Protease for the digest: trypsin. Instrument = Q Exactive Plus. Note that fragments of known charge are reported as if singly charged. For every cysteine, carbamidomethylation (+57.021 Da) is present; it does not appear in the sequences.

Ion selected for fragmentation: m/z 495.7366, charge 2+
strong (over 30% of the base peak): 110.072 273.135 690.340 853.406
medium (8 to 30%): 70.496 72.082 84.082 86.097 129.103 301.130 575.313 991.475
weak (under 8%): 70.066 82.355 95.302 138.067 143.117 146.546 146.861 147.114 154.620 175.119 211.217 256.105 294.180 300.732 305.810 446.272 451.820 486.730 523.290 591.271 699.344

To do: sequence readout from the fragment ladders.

The uncharged mass of the precursor at m/z 495.7366 (2+) is 989.459 Da.

Start at 19.018 (water plus a proton) and follow the y series from the C-terminus:
y1 175.119: +156.101 = R
y? 446.272: +271.153 = a gap of unknown composition
y? 575.313: +129.041 = E
y? 690.340: +115.027 = D
y? 853.406: +163.066 = Y
From the last y ion to the whole peptide (MH+): 137.06 = H

Together the steps give HYDE[271.153 Da]R, with each open stretch written as its mass.

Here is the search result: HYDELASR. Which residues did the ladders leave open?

271.153: LAS, 271.153 by calculation
Calculated mass 989.457 Da; observed 989.459 Da.

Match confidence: near certain, 99%
Annotated peaks:
110.072  immonium H
690.340  y6
853.406  y7
273.135  a2
86.097  immonium L/I
301.130  b2
575.313  y5
446.272  y4
175.119  y1
486.730  prec-18(2+)